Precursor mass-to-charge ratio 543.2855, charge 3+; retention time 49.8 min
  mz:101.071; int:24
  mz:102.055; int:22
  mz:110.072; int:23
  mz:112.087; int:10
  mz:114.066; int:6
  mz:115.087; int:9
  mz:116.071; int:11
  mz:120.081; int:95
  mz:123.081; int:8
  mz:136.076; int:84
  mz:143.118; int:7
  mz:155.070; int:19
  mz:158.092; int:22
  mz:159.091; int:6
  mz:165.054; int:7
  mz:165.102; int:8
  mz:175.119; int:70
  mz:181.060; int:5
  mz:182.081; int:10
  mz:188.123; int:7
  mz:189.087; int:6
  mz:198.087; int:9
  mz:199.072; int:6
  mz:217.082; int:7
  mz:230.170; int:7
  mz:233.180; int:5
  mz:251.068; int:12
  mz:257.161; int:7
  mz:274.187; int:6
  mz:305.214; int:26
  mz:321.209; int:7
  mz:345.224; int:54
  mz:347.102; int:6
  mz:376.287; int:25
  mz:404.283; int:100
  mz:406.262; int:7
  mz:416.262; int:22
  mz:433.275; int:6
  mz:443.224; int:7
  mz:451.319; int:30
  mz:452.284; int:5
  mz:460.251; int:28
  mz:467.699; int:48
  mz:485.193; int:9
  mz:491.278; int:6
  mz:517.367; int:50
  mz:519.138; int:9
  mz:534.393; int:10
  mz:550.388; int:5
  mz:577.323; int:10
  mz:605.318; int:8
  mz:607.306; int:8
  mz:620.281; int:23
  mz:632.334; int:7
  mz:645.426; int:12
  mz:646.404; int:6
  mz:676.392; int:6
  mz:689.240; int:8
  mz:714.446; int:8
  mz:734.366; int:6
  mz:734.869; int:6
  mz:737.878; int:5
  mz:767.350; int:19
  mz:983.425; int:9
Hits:
* (tmtpro)-VLQSEFC(cam)N(deam)AVR (prob. 99%)
PTMs: a TMTpro tag on the N-terminus, carbamidomethylation on C7 and deamidation on N8
Precursor mass error: -0.8 ppm
Intensity explained: 57%
Bond coverage: 9 of 10
From protein: Protein lin-7 homolog C (LIN7C, Q9NUP9)
Position in protein: 41-51
Species: Homo sapiens
Precursor neutral mass: 1626.835 Da
Assignments: immonium Q 101.071; immonium E 102.055; immonium R-NH3 112.087; immonium F 120.081; y1-NH3 158.092; y1 175.119; int SE-CO 189.087; int SE-H2O 199.072; int SE 217.082; y2-NH3 257.161; y2 274.187; cleaved tag 305.214; y3 345.224; int C(cam)N(deam)A 347.102; a1 376.287; b1 404.283; y4-NH3 443.224; y4 460.251; b2 517.367; y5 620.281; b3 645.426; b4-H2O 714.446; y6 767.350; y8 983.425

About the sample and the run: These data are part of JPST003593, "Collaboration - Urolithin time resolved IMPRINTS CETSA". Species: Homo sapiens. Sample conditions: strain: HEK293; material: cells; fraction: 8. The digestion used trypsin. Instrument: Q Exactive (fragmentation by HCD).